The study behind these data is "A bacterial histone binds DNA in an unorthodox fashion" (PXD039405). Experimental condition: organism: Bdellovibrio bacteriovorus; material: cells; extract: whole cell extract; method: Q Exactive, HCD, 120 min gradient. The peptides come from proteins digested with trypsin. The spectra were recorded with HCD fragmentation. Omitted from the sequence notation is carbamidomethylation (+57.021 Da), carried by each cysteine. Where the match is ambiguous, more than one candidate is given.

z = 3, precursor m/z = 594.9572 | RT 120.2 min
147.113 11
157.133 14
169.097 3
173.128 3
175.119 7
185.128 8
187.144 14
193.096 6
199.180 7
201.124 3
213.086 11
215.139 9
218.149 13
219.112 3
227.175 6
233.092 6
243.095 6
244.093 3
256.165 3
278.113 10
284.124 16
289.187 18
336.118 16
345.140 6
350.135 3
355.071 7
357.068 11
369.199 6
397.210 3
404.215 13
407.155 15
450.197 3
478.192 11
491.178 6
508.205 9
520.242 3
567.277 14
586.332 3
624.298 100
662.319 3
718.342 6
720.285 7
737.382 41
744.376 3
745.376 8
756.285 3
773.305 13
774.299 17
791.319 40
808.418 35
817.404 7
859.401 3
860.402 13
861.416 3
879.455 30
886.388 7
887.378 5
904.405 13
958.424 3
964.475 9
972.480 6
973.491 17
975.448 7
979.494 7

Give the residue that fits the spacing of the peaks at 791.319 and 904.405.
With a residue mass of 113.084, leucine or isoleucine (L/I) matches the gap of 113.086.

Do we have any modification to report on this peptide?
No, none.

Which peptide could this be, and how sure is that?
* YNETPDALAALGYDAAK (high)

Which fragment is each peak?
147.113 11 y1
157.133 14 internal-AL-28
169.097 3 unassigned
173.128 3 unassigned
175.119 7 unassigned
185.128 8 internal-AL
187.144 14 unassigned
193.096 6 unassigned
199.180 7 unassigned
201.124 3 y2-17
213.086 11 internal-PD
215.139 9 unassigned
218.149 13 y2
219.112 3 unassigned
227.175 6 unassigned
233.092 6 unassigned
243.095 6 unassigned
244.093 3 internal-NE
256.165 3 internal-ALA
278.113 10 b2
284.124 16 internal-PDA
289.187 18 y3
336.118 16 internal-GYD
345.140 6 internal-NET
350.135 3 internal-YDA
355.071 7 unassigned
357.068 11 unassigned
369.199 6 y7^2
397.210 3 internal-PDAL
404.215 13 y4
407.155 15 b3
450.197 3 unassigned
478.192 11 unassigned
491.178 6 b4-17
508.205 9 b4
520.242 3 unassigned
567.277 14 y5
586.332 3 unassigned
624.298 100 y6
662.319 3 unassigned
718.342 6 unassigned
720.285 7 b6
737.382 41 y7
744.376 3 y15-18^2
745.376 8 unassigned
756.285 3 unassigned
773.305 13 b7-18
774.299 17 b7-17
791.319 40 b7
808.418 35 y8
817.404 7 unassigned
859.401 3 unassigned
860.402 13 unassigned
861.416 3 unassigned
879.455 30 y9
886.388 7 b8-18
887.378 5 b8-17
904.405 13 b8
958.424 3 b9-17
964.475 9 unassigned
972.480 6 unassigned
973.491 17 unassigned
975.448 7 b9
979.494 7 unassigned

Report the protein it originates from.
Ethanolamine utilization protein EutJ (AZI86_03755, A0A150WPR4, Bdellovibrio bacteriovorus), residues 293 to 309 (other genes whose proteins hold it: 1).

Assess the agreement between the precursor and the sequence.
m/z (calc) = 594.9563; error = +1.4 ppm.

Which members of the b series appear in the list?
b2, b3, b4, b6, b7, b8 and b9.